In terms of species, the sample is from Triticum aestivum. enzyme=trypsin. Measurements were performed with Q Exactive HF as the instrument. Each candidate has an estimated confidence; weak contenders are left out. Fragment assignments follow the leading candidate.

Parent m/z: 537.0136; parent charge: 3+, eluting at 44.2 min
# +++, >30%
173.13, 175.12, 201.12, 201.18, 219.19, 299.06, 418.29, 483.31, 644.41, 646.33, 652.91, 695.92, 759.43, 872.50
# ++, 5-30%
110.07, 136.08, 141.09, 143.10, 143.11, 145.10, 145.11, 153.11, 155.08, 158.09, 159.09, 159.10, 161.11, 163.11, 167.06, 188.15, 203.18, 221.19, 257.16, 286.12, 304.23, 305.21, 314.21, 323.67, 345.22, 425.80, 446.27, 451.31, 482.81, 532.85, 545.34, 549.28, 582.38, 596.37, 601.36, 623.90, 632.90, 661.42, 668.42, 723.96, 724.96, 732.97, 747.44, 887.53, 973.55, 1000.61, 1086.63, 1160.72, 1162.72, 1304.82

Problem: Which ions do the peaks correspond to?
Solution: 175.12 -> y1 +R; 345.22 -> y3 +AV; 446.27 -> y4 +T; 545.34 -> y5 +V; 644.41 -> y6 +V; 759.43 -> y7 +D; 596.37 -> y8²⁺ +K[iTRAQ8plex]; 418.29 -> b1 +[iTRAQ8plex]-L; 425.80 -> b2²⁺ +K[iTRAQ8plex]; 483.31 -> b3²⁺ +D; 532.85 -> b4²⁺ +V; 582.38 -> b5²⁺ +V; 632.90 -> b6²⁺ +T; 668.42 -> b7²⁺ +A; 158.09 -> y1-NH3; 257.16 -> y2-NH3; 623.90 -> b6-H2O²⁺; 305.21 -> whole tag

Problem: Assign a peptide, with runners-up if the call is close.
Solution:
1. [iTRAQ8plex]-LK[iTRAQ8plex]DVVTAVR - 99%